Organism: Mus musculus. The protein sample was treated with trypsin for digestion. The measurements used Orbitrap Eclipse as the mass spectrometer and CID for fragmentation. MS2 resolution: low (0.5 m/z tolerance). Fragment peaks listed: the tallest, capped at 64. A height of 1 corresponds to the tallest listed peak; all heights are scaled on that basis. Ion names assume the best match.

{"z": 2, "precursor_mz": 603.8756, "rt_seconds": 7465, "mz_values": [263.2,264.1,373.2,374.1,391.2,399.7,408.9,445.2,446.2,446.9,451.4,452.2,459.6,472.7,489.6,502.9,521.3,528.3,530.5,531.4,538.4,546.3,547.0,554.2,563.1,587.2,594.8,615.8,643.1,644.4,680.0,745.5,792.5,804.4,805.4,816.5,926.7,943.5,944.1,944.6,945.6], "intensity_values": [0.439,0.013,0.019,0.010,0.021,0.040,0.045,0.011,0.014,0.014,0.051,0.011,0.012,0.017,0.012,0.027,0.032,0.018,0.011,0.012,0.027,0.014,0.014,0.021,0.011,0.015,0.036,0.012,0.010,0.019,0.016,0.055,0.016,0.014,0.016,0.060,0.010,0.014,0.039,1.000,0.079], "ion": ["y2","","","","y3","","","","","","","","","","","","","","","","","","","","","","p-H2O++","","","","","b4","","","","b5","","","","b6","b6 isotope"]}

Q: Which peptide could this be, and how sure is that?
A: {"(tmtpro)-IILTAQPF": "99%"}